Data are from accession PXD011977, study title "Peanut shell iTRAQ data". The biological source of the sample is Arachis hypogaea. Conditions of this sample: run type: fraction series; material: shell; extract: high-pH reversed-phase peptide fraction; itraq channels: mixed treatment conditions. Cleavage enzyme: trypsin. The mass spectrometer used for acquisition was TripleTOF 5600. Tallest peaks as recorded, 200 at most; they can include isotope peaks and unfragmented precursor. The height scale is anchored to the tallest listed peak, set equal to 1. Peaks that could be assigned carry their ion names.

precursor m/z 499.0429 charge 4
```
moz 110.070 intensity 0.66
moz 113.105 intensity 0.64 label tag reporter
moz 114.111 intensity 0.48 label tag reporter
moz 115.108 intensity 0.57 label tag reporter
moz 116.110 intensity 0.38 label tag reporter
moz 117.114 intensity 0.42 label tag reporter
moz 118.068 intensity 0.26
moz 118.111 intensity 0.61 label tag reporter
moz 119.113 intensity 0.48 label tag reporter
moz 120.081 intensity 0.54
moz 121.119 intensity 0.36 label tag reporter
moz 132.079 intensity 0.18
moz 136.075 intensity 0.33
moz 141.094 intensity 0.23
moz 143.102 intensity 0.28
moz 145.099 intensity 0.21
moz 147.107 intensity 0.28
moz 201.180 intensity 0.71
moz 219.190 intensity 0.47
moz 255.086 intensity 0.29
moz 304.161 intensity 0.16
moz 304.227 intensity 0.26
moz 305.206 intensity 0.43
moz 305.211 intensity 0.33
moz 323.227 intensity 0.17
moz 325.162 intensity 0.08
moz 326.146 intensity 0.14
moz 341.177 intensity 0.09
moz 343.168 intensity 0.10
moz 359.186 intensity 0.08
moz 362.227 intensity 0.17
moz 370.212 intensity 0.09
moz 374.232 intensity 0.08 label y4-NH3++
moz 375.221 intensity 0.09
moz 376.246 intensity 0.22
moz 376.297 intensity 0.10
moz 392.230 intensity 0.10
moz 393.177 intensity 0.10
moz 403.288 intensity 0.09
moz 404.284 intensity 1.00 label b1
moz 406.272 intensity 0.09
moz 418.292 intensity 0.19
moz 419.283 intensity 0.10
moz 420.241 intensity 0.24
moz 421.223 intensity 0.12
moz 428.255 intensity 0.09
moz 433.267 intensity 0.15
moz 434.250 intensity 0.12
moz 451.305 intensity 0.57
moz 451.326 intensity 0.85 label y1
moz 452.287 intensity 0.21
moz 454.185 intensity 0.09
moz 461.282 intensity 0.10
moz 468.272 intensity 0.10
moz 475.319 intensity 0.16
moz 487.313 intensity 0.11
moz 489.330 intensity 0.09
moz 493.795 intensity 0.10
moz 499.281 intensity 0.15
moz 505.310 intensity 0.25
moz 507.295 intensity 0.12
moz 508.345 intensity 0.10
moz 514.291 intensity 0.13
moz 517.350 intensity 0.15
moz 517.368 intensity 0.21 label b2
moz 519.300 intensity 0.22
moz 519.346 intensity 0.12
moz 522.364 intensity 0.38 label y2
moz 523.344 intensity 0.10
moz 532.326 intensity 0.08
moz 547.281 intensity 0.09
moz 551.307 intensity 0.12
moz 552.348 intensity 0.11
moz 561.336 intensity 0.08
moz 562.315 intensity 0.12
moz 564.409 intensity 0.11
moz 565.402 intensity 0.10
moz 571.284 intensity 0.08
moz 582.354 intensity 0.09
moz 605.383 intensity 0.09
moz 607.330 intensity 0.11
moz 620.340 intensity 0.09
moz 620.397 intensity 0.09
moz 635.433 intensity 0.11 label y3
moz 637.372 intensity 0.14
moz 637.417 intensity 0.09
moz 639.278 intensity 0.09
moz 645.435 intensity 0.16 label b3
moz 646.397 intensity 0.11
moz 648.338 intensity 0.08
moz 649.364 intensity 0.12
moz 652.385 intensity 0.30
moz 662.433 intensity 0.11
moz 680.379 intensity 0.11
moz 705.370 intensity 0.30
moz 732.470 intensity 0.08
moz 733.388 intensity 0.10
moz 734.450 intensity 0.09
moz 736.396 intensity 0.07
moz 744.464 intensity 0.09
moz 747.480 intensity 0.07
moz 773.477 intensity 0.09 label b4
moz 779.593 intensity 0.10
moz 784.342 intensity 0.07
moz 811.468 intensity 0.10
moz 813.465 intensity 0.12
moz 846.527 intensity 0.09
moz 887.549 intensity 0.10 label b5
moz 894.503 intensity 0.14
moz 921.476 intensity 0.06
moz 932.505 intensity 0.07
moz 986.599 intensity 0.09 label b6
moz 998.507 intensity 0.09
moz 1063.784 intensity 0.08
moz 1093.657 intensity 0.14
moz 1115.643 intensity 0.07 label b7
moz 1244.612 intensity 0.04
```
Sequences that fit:
1. [+304.2054]-VIQQNVENELAK[+304.2054] | confident
Modifications: an iTRAQ 8-plex tag on the N-terminus and an iTRAQ 8-plex tag on K12
Elemental formula: C73[13C]14H149N23[15N]2O27
Calculated monoisotopic mass: 1992.1465 Da
Precursor error: -2.0 ppm
Intensity explained: 31%
Bonds covered: 10 of 11
Order not fixed by the main ion series: N8-E9